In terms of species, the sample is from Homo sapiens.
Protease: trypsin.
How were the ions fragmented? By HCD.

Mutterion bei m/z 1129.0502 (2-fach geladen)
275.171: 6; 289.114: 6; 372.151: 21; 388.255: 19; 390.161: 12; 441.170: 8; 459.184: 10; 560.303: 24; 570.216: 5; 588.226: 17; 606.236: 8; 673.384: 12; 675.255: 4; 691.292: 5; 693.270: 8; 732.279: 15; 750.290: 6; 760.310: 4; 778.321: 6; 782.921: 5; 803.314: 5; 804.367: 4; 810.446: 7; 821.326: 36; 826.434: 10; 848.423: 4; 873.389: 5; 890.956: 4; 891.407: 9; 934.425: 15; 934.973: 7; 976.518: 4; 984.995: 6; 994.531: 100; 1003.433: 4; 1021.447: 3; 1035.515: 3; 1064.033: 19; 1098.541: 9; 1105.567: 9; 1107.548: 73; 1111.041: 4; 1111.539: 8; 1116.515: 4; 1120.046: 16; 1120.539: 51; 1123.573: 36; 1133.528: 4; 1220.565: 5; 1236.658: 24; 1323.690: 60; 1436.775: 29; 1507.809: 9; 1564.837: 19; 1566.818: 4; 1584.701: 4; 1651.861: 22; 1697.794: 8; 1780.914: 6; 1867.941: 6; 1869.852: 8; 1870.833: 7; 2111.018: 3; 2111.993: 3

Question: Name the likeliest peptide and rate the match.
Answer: (+43.01)-SGTTSESGALSLEPSHIGDLQK
Estimated probability: 99%

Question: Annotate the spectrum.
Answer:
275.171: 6 y_2; 289.114: 6 b_3; 372.151: 21 b_4-H2O; 388.255: 19 y_3; 390.161: 12 b_4; 441.170: 8 ?; 459.184: 10 b_5-H2O; 560.303: 24 y_5; 570.216: 5 ?; 588.226: 17 b_6-H2O; 606.236: 8 b_6; 673.384: 12 y_6; 675.255: 4 b_7-H2O; 691.292: 5 ?; 693.270: 8 b_7; 732.279: 15 b_8-H2O; 750.290: 6 b_8; 760.310: 4 ?; 778.321: 6 ?; 782.921: 5 y_15++; 803.314: 5 b_9-H2O; 804.367: 4 ?; 810.446: 7 y_7; 821.326: 36 b_9; 826.434: 10 y_16++; 848.423: 4 ?; 873.389: 5 ?; 890.956: 4 y_17++; 891.407: 9 ?; 934.425: 15 ?; 934.973: 7 ?; 976.518: 4 y_9-H2O; 984.995: 6 y_19++; 994.531: 100 y_9; 1003.433: 4 b_11-H2O; 1021.447: 3 b_11; 1035.515: 3 y_20++; 1064.033: 19 y_21++; 1098.541: 9 ?; 1105.567: 9 y_10-H2O; 1107.548: 73 ?; 1111.041: 4 ?; 1111.539: 8 ?; 1116.515: 4 b_12-H2O; 1120.046: 16 prec-H2O++; 1120.539: 51 prec-NH3++; 1123.573: 36 y_10; 1133.528: 4 ?; 1220.565: 5 ?; 1236.658: 24 y_11; 1323.690: 60 y_12; 1436.775: 29 y_13; 1507.809: 9 y_14; 1564.837: 19 y_15; 1566.818: 4 ?; 1584.701: 4 b_16; 1651.861: 22 y_16; 1697.794: 8 b_17; 1780.914: 6 y_17; 1867.941: 6 y_18; 1869.852: 8 b_19; 1870.833: 7 ?; 2111.018: 3 ?; 2111.993: 3 ?

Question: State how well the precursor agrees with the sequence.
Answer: The calculated value is m/z 1129.0508, and the resulting error is -0.5 ppm.

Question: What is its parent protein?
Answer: FMR1-interacting protein NUFIP2 (NUFIP2, Q7Z417), residues 582 to 603.

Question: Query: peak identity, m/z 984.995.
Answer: For m/z 984.995, the assignment is y_19++: the last 19 residues (TSESGALSLEPSHIGDLQK), charge 2+.